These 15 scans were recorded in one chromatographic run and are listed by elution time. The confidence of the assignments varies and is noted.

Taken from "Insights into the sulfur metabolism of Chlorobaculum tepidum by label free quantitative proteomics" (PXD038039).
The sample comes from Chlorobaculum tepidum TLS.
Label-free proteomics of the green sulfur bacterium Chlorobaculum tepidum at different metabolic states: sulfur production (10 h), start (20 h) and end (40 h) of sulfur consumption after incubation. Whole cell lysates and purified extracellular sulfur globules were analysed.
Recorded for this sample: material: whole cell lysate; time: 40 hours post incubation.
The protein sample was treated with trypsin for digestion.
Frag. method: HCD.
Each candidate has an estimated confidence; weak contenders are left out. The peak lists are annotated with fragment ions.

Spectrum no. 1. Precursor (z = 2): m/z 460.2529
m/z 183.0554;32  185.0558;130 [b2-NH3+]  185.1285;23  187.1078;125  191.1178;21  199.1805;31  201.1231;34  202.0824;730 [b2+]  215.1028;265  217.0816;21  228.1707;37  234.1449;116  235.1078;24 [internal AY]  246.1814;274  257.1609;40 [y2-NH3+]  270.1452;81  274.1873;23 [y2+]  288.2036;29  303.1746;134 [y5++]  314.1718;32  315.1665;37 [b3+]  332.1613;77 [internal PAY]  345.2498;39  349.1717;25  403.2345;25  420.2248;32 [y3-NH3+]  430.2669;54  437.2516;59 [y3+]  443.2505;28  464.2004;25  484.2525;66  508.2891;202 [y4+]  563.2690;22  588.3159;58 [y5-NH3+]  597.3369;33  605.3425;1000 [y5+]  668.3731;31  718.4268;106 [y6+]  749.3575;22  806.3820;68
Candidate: SNLPAYVR
Posterior probability: 0.99
PTMs: none
Matched intensity: 63%
Taxon: Chlorobaculum tepidum
Stretches of unproven order: S1-N2, V7-R8

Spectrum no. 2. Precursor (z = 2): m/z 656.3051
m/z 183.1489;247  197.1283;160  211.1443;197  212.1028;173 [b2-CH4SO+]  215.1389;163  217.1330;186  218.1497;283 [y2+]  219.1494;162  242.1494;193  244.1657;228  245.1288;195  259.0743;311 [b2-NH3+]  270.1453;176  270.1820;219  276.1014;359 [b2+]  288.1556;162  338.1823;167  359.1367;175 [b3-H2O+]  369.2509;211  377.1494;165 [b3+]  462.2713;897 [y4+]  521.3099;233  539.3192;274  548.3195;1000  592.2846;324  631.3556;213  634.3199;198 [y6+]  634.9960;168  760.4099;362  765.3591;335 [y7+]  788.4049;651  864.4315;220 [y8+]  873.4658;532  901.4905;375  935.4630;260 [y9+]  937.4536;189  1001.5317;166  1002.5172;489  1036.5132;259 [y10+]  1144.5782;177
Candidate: M[Oxidation]QTAVMGDPFAK
Posterior probability: 0.99
PTMs: oxidation on M1
Matched intensity: 32%
Taxon: Chlorobaculum tepidum
Stretches of unproven order: M1-Q2, G7-D8, P9-F10, A11-K12
Likely interfering peptide: SGYQRPVIEGGQM[Oxidation]PIYR (3+), giving y2+ 338.1823, y4+ 548.3195, b5+ 592.2846, b7+ 788.4049, b8+ 901.4905, y8+ 937.4536, b11+ 1144.5782

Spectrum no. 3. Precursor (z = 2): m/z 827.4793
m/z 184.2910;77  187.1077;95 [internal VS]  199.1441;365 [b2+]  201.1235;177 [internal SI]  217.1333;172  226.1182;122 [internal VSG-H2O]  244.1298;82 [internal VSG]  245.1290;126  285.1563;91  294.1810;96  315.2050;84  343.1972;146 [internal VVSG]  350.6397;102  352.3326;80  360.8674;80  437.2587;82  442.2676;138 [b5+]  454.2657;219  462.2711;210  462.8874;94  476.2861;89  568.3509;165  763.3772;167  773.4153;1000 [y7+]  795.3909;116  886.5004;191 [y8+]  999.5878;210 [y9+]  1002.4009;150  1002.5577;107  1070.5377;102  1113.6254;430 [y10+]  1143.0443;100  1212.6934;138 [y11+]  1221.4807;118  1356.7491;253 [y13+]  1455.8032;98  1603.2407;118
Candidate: VVVSGVNLIPTASIER
Posterior probability: 0.90
PTMs: none
Matched intensity: 54%
Taxon: Chlorobaculum tepidum
Stretches of unproven order: S4-G5, P10-R16

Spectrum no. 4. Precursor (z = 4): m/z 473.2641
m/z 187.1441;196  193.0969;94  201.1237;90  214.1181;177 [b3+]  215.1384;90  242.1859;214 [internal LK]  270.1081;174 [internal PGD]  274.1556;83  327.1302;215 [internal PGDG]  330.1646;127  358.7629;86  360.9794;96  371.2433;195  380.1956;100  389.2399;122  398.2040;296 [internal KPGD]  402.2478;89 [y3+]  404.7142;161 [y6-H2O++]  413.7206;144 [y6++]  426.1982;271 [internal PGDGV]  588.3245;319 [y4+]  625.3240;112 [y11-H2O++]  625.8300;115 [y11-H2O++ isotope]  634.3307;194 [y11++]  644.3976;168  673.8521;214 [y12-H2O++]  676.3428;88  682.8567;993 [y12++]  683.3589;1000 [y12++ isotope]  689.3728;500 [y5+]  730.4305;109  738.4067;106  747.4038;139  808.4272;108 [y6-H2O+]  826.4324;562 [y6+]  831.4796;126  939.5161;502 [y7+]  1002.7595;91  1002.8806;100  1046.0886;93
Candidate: GGVALKPGDGVIHTWLNR
Posterior probability: 0.90
PTMs: none
Matched intensity: 73%
Taxon: Chlorobaculum tepidum
Stretches of unproven order: G1-V3, A4-K6, G8-V11, L16-R18

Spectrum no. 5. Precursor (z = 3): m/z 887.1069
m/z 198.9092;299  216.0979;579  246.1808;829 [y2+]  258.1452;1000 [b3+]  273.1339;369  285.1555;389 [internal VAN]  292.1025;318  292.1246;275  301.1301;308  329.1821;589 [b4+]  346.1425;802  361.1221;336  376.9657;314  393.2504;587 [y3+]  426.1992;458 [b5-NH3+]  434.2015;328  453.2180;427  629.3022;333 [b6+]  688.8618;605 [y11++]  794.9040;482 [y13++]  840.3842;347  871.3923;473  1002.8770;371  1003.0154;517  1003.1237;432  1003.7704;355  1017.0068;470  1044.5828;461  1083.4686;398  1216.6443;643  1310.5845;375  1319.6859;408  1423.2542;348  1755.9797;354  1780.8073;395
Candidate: SAVANWSQLNPDERLNDNELFVK
Posterior probability: 0.90
PTMs: none
Matched intensity: 33%
Taxon: Chlorobaculum tepidum
Stretches of unproven order: S1-V3, N5-W6, S7-N10, P11-D12, E13-L20, V22-K23

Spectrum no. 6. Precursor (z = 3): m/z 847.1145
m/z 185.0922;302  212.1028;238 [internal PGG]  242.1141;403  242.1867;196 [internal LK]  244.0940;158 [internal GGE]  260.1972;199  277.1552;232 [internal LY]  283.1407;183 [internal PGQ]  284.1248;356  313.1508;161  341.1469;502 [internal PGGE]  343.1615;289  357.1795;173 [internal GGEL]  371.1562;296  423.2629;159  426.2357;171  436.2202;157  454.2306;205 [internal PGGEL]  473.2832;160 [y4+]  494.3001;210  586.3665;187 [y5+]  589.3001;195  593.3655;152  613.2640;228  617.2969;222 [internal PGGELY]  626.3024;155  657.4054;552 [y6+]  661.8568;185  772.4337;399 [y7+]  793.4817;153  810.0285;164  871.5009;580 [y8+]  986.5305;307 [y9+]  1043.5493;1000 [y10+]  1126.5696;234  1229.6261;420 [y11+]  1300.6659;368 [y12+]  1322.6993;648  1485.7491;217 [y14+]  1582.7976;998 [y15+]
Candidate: VPGGELYLKPGQAWGDVDALAVQR
Posterior probability: 0.90
PTMs: none
Matched intensity: 60%
Taxon: Chlorobaculum tepidum
Stretches of unproven order: V1-K9, G11-Q12, A21-R24

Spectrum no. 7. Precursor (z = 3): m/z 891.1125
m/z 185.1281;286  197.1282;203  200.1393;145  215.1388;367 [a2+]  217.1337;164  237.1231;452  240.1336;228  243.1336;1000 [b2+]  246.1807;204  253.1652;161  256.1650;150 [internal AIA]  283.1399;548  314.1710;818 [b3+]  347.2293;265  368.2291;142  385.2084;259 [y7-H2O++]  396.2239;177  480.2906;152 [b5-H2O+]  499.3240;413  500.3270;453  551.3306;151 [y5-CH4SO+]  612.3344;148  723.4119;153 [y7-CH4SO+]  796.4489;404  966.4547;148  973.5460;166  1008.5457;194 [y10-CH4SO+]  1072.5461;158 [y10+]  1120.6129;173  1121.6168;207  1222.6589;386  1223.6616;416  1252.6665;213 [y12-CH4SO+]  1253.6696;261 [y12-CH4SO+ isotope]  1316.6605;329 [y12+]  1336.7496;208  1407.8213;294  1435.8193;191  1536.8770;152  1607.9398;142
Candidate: LEAIAISGWNNDAPFGIDTAAHLM[Oxidation]K
Posterior probability: 0.60

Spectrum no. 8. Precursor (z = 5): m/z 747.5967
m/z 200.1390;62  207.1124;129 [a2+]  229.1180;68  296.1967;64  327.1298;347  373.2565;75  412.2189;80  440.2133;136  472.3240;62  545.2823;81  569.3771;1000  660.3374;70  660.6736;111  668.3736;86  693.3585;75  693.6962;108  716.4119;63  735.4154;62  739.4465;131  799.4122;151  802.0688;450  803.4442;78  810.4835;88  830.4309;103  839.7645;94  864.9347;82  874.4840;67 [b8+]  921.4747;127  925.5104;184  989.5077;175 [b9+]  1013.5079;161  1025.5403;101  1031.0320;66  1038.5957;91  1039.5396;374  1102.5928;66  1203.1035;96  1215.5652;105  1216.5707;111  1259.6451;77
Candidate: SFNIGEIIDQEHIGATYDNGVLHVTLPKTQPAKK
Posterior probability: 0.60
Likely interfering peptide: TRPELAMVDSDKGITNLHVPNDIIIDASM[Oxidation]PVVVR (5+), giving y3+ 373.2565, y4+ 472.3240, y5+ 569.3771, b6+ 668.3736, y6+ 716.4119, b7+ 799.4122, y7+ 803.4442, b9+ 1013.5079, y10+ 1102.5928, b11+ 1215.5652

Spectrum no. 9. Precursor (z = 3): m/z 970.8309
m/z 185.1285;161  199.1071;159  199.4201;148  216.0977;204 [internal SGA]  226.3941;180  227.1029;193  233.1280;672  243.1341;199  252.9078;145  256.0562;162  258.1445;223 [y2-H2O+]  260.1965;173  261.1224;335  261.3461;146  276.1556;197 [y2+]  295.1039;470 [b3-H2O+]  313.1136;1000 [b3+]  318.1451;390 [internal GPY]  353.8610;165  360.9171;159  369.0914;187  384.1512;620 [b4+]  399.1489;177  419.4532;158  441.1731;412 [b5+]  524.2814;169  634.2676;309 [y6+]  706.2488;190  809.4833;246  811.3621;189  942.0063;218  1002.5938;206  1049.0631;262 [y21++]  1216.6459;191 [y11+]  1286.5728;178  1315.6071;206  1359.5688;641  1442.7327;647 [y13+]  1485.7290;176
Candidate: [Gln->pyro-Glu]-QSNAGPYISGAVGLGLPEKLEVLGEGDEK
Posterior probability: 0.90
PTMs: cyclisation to pyroglutamate on the N-terminus
Matched intensity: 45%
Taxon: Chlorobaculum tepidum
Stretches of unproven order: Q1-N3, P6-I8, S9-L16, P17-E18, K19-L23, G24-D27, E28-K29

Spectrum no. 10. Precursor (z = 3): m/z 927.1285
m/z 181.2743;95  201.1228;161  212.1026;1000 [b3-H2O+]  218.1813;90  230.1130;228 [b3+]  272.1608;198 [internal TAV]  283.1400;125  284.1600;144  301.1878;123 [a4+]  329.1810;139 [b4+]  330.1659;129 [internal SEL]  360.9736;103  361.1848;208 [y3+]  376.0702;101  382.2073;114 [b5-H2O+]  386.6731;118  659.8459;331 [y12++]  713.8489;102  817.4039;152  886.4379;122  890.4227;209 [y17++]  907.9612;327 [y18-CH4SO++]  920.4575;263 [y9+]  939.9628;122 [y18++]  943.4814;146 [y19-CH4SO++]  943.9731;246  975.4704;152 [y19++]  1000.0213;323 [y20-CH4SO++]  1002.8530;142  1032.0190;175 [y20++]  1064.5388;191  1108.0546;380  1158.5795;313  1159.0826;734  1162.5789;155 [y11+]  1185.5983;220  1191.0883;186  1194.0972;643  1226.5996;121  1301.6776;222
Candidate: GTAVATSELAVM[Oxidation]AGADRIEGALFGNGER
Posterior probability: 0.90
PTMs: oxidation on M12
Matched intensity: 48%
Taxon: Chlorobaculum tepidum
Stretches of unproven order: G1-A3, A5-E8, M12-D16, I18-E19, G20-N25, G26-R28

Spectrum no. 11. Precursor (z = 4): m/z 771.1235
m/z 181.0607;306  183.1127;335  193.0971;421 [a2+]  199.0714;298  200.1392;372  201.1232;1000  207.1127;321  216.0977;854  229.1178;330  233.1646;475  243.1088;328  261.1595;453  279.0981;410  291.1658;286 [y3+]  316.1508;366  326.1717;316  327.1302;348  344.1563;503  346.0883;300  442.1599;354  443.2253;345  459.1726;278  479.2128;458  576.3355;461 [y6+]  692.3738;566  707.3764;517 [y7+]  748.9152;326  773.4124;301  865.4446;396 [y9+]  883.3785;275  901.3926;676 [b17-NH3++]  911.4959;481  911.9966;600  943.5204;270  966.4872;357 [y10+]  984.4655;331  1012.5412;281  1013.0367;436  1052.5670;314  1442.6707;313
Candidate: GYNQVETLSDATAHAEMIALTSAMATIGSK
Posterior probability: 0.60

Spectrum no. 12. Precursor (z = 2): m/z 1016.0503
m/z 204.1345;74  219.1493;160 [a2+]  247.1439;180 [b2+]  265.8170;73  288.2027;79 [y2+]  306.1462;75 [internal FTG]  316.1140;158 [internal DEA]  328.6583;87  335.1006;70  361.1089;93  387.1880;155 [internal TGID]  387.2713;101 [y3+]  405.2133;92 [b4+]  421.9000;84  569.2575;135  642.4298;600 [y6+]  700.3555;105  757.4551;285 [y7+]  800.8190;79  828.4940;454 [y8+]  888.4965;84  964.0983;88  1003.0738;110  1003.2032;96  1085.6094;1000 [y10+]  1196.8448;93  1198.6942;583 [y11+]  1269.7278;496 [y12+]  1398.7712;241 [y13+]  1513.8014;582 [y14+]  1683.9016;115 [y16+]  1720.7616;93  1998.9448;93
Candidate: VFTGIDEALAWADAAIVLR
Posterior probability: 0.99
PTMs: none
Matched intensity: 79%
Taxon: Chlorobaculum tepidum
Stretches of unproven order: V1-F2, A10-W11, A14-I16, L18-R19

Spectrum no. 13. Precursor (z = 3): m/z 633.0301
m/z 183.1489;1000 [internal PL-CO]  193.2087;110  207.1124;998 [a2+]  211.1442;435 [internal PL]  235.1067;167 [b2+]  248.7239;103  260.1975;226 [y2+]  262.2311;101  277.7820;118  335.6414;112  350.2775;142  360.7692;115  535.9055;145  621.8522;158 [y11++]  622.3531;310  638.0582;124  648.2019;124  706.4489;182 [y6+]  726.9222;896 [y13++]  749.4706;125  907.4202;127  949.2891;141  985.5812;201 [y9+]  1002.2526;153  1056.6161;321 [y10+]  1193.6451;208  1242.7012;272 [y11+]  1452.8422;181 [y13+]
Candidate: SFPLPIWAAHAVSFLLK
Posterior probability: 0.90
PTMs: none
Matched intensity: 69%
Taxon: Chlorobaculum tepidum
Stretches of unproven order: S1-F2, P3-L4, P5-I6, A9-A11, V12-L15, L16-K17

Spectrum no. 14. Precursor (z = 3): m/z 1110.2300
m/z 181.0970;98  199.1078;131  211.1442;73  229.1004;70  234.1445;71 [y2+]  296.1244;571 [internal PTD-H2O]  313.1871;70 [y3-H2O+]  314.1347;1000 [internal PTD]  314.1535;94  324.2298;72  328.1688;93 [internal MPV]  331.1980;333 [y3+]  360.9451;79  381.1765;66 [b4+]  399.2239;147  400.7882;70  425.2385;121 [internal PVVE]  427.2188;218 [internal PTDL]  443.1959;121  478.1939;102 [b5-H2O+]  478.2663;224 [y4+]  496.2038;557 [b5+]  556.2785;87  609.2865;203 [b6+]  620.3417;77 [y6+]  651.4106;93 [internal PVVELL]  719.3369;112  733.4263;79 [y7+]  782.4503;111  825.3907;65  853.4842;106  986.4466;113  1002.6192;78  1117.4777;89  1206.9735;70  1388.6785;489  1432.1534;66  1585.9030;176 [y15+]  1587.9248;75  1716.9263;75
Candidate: [Gln->pyro-Glu]-QAPTDLPTVEFEEATMPVVELLMALAAFPSK
Posterior probability: 0.90
PTMs: cyclisation to pyroglutamate on the N-terminus
Matched intensity: 62%
Taxon: Chlorobaculum tepidum
Stretches of unproven order: Q1-T4, P7-M16, P17-A24, S30-K31

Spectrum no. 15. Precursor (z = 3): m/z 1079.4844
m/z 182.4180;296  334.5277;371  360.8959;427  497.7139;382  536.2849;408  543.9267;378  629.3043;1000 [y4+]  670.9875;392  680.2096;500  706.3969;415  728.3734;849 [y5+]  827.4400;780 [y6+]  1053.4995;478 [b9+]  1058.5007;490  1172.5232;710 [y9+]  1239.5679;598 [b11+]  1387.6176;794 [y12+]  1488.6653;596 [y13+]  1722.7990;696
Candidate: LRDVSYFGDADQFSFTGSADDDVVYQYR
Posterior probability: 0.90
PTMs: none
Matched intensity: 55%
Taxon: Chlorobaculum tepidum
Stretches of unproven order: L1-D9, A10-D11, Q12-F15, G17-A19, Y25-R28